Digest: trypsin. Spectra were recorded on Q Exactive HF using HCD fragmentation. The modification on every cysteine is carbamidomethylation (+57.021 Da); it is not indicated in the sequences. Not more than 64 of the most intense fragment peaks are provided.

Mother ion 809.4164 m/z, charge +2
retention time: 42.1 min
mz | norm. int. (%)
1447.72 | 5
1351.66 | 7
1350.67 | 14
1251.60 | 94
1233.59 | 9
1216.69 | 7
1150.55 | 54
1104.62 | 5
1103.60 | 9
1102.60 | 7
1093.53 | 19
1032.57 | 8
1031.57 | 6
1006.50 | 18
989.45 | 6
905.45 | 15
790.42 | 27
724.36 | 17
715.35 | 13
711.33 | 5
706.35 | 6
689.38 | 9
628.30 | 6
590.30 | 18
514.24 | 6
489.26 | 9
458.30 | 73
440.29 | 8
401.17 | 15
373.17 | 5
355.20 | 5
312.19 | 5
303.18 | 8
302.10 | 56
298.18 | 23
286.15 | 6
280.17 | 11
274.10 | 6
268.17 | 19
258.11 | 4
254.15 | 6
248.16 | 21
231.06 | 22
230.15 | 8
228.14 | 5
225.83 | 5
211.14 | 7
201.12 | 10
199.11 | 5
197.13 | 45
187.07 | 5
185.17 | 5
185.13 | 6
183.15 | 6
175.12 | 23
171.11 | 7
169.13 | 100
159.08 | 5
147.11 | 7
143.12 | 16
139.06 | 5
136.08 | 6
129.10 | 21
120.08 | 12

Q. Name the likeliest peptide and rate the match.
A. GLPVTGSTDTVTWQR (prob. 99%)

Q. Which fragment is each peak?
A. a2 = 143.12, int(TG) = 159.08, int(PV-28) = 169.13, b2 = 171.11, y1 = 175.12, int(LP-28) = 183.15, int(PV) = 197.13, int(VT) = 201.12, int(LP) = 211.14, b3 = 268.17, int(PVT-18) = 280.17, int(PVT) = 298.18, y2 = 303.18, int(PVTG) = 355.20, y3 = 489.26, y4 = 590.30, y5 = 689.38, y13-18^2+ = 715.35, y13^2+ = 724.36, y6 = 790.42, y7 = 905.45, y8 = 1006.50, y9 = 1093.53, y10 = 1150.55, y11-18 = 1233.59, y11 = 1251.60, y12 = 1350.67, y13 = 1447.72
Further peaks fit a co-eluting peptide: DDAVLASNTSAIPITK, charge 2, m/z 808.43; its peaks: y1 = 147.11, b2 = 231.06, y2 = 248.16, b3 = 302.10, b4 = 401.17, y4 = 458.30, y10 = 1031.57, y11 = 1102.60